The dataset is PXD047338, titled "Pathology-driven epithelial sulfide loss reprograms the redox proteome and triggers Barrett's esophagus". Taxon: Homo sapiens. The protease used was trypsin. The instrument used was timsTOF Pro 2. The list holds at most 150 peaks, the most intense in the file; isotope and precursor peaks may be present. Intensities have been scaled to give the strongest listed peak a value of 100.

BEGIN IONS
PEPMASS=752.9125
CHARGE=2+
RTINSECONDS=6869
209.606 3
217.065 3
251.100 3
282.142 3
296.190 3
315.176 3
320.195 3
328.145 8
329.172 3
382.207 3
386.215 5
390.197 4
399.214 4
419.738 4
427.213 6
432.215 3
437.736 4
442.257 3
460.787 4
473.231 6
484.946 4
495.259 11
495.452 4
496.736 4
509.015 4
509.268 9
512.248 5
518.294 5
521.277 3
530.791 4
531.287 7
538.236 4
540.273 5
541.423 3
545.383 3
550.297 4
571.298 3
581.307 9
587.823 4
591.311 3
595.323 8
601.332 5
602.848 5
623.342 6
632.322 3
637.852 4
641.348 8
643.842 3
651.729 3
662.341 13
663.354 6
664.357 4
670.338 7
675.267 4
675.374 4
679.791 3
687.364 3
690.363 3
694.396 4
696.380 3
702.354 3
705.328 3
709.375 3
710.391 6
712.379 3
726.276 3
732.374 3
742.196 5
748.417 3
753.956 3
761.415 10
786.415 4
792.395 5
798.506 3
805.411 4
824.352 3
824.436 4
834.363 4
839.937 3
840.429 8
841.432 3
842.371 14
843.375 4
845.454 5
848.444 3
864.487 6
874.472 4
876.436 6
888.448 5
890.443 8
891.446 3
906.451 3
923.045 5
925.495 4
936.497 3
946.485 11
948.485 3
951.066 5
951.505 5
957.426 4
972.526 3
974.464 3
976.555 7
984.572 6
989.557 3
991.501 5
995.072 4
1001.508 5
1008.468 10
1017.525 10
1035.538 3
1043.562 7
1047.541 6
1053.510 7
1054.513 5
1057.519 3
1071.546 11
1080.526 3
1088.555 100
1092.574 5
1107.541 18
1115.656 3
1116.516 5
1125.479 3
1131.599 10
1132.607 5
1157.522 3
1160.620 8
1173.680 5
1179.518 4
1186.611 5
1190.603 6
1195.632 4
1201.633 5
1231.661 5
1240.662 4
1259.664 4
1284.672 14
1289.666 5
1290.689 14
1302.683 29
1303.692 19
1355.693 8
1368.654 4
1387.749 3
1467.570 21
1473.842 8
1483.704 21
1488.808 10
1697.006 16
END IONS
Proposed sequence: LTPTEVKDYLAAIA
Confidence: fairly confident
Other possibilities: none
Formula: C69H113N15O22; Bond coverage: 8 of 13; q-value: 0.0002; From protein: Proteasome subunit alpha type-2 (PSMA2, P25787); Taxon: Homo sapiens; Observed mass: 1503.810 Da; Residues whose order the peaks leave open: P3-T4, E5-V6, K7-Y9, I13-A14
Ion assignments: 864.487 (y8+), 1092.574 (y10+), 1290.689 (y12+), 696.380 (y13++), 641.348 (b6+), 1047.541 (b9+), 1160.620 (b10+), 1231.661 (b11+), 1302.683 (b12+), 687.364 (y13-H2O++), 623.342 (b6-H2O+), 1284.672 (b12-H2O+), 1303.692 (b12+ isotope)